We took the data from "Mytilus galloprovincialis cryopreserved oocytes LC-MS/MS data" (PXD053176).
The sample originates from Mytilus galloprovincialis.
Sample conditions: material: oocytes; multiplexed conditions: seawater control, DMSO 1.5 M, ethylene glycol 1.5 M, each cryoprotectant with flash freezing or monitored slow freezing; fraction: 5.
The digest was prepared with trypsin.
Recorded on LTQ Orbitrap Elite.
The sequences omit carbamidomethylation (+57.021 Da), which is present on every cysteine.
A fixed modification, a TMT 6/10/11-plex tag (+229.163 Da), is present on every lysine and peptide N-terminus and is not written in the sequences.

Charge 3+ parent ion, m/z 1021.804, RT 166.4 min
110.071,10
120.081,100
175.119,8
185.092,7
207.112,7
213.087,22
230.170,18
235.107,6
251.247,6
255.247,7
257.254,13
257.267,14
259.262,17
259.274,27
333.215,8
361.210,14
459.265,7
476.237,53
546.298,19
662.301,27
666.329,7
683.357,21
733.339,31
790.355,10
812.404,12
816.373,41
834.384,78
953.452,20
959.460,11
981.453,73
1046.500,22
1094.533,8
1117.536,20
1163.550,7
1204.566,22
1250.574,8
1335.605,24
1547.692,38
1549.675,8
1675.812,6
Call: MN[Deamidated]GEATFISSFTPDMSASFEHSGNLR
Certainty: 99%
Mods: deamidation on N2
Bond coverage: 18 of 25
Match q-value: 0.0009
Source protein: VWFD domain-containing protein (MGAL_10B092382A, A0A8B6HNF8)
Precursor neutral mass: 3062.390 Da
Annotation: Imm-H (110.071); Imm-F (120.081); y1 (175.119); int. PD-28 (185.092); int. SF-28 (207.112); int. PD (213.087); whole tag (230.170); int. SF (235.107); a1 (333.215); b1 (361.210); y4 (459.265); b2 (476.237); y5 (546.298); b4 (662.301); y6-17 (666.329); y6 (683.357); b5 (733.339); y7 (812.404); b6-18 (816.373); b6 (834.384); a7 (953.452); y8 (959.460); b7 (981.453); y9 (1046.500); b8 (1094.533); y10 (1117.536); b9-18 (1163.550); y11 (1204.566); y12 (1335.605); y14 (1547.692)